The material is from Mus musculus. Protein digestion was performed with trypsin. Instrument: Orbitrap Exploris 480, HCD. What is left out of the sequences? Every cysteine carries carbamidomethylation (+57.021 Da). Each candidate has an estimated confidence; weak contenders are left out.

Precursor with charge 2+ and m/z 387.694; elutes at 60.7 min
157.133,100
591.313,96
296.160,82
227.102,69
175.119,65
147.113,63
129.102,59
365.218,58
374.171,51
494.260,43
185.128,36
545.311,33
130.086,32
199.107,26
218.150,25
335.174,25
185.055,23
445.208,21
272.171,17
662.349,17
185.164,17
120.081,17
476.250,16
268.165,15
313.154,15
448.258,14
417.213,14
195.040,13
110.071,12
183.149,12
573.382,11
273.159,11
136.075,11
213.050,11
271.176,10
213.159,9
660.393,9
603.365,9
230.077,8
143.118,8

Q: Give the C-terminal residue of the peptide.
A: K (lysine).

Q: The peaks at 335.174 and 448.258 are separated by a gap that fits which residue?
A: The spacing comes out at 113.084. That corresponds to leucine or isoleucine (L/I), residue mass 113.084.

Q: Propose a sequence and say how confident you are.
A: DNPLGMK
Confidence in the match: 95%

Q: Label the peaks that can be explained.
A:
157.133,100 none
591.313,96 none
296.160,82 none
227.102,69 none
175.119,65 none
147.113,63 y1
129.102,59 y1-H2O
365.218,58 none
374.171,51 none
494.260,43 none
185.128,36 none
545.311,33 y5
130.086,32 y1-NH3
199.107,26 none
218.150,25 none
335.174,25 y3
185.055,23 none
445.208,21 none
272.171,17 none
662.349,17 none
185.164,17 none
120.081,17 none
476.250,16 none
268.165,15 none
313.154,15 none
448.258,14 y4
417.213,14 none
195.040,13 none
110.071,12 none
183.149,12 none
573.382,11 none
273.159,11 y5++
136.075,11 none
213.050,11 b2-NH3
271.176,10 none
213.159,9 none
660.393,9 none
603.365,9 none
230.077,8 b2
143.118,8 none
Probably co-isolated: LAPEFAK, charge 2, m/z 388.22; its peaks: 185.128 b2; 218.150 y2; 365.218 y3; 494.260 y4; 591.313 y5; 662.349 y6